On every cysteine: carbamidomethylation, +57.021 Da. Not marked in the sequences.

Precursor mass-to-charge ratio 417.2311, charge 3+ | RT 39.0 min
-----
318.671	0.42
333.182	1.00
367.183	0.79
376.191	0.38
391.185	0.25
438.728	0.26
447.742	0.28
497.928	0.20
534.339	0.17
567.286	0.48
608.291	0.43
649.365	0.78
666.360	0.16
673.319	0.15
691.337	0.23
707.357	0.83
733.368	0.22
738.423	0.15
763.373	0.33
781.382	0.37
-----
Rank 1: EIIIDVPLASR + an aluminium ion in place of three protons (+23.958 Da) (site open) (90%)
Neutral mass: 1248.671 Da
Fragment annotation: y3 333.182 | y7++ 391.185 | y8-H2O++ 438.728 | y8++ 447.742 | b5 608.291 | b6 707.357 | y7-H2O 763.373 | y7 781.382

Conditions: Organism: Arabidopsis thaliana. Experimental condition: strain: Col-0; time: 2.5 weeks growth; medium: soil, 16 hour photoperiod. Proteins were subjected to digestion with trypsin. Recorded on Q Exactive.